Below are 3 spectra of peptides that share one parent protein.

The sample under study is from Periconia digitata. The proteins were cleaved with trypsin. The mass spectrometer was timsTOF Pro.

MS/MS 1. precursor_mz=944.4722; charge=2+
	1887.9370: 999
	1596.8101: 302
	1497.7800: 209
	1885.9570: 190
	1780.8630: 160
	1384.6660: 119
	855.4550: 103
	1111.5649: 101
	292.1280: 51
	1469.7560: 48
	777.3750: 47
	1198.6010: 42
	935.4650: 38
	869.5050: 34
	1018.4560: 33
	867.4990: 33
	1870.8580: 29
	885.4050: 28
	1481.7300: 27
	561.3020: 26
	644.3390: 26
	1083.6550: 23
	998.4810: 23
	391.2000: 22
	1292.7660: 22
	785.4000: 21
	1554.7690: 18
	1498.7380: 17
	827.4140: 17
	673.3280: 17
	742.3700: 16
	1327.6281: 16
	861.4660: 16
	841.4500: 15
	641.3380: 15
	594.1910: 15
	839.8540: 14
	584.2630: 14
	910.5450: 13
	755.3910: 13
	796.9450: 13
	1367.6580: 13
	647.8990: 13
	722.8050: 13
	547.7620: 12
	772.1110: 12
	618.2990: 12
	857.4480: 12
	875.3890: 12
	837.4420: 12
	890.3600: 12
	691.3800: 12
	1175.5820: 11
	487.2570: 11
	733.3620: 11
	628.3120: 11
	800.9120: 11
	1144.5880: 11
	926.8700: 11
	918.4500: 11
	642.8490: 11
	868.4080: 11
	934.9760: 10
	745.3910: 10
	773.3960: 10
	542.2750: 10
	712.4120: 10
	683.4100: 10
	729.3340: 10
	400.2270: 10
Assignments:
- y2+, 292.13
- y3+, 391.20
- y5+, 561.30
- y7+, 777.38
- y11+, 1175.58
- b8+, 885.41
- b9+, 998.48
- b10+, 1111.56
- b11+, 1198.60
- b12+, 1327.63
- b13+, 1384.67
- b14+, 1497.78
- b15+, 1596.81
- b16++, 855.46
- b13-NH3+, 1367.66
- a14+, 1469.76
- precursor-H2O++, 935.47
- precursor+, 1887.94
First choice: IREEQGGDLISEGIVLC(+57.02)
Match probability: 99%

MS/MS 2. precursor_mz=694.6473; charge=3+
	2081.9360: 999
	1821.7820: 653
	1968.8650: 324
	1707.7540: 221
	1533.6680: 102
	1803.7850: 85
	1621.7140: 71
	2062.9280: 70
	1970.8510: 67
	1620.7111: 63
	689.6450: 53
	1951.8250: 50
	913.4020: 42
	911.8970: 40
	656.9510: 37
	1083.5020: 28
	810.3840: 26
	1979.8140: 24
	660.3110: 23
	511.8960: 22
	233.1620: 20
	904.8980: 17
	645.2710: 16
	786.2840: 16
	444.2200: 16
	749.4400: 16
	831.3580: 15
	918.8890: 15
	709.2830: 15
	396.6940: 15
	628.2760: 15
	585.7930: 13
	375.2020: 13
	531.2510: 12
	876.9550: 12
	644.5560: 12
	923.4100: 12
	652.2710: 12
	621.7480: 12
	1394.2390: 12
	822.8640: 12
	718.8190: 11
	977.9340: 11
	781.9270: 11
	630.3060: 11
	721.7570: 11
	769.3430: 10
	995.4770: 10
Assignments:
- y6+, 810.38
- y8+, 1083.50
- y11++, 718.82
- y12+, 1533.67
- y13+, 1620.71
- y14+, 1707.75
- y15+, 1821.78
- y16+, 1968.87
- b3+, 375.20
- y6-H2O++, 396.69
- y15-H2O+, 1803.79
- y16-NH3+, 1951.83
- b4-H2O+, 444.22
- b5-H2O+, 531.25
- b11-NH3++, 628.28
- a2+, 233.16
- precursor+, 2081.94
- y13+ isotope, 1621.71
First choice: IFNSSPSHEC(+57.02)IEEIEYK
Match probability: 99%

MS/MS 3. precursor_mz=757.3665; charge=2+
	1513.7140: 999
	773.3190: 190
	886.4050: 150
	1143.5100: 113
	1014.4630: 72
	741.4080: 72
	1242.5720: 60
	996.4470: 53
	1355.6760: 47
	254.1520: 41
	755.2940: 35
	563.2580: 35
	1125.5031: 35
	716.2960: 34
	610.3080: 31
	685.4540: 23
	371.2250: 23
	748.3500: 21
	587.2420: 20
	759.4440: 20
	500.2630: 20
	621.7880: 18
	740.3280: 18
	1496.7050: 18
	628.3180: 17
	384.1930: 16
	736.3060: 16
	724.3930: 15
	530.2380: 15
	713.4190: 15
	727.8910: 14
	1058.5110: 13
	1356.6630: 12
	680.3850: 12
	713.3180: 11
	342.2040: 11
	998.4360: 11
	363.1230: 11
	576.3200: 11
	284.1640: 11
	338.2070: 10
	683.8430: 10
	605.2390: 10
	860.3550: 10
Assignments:
- y2+, 284.16
- y6+, 716.30
- y7+, 773.32
- y8+, 886.41
- y9+, 1014.46
- y10+, 1143.51
- y11+, 1242.57
- y11++, 621.79
- y12+, 1355.68
- b4+, 371.23
- b5+, 500.26
- b6+, 628.32
- b7+, 741.41
- b10+, 1058.51
- y7-H2O+, 755.29
- y9-H2O+, 996.45
- y10-H2O+, 1125.50
- y10-H2O++, 563.26
- b3-H2O+, 254.15
- b6-H2O+, 610.31
- b7-NH3+, 724.39
- a7+, 713.42
- precursor-H2O++, 748.35
- precursor+, 1513.71
First choice: GTLVEQLGEMGDHK
Match probability: 99%

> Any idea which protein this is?
RNB domain-containing protein (PDIGIT_LOCUS819, A0A9W4U3Q2).

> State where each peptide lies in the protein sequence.
GTLVEQLGEMGDHK (704-717), IFNSSPSHECIEEIEYK (950-966), IREEQGGDLISEGIVLC (1138-1154).

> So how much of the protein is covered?
The peptides cover 48 of the 1376 residues, i.e. 3%.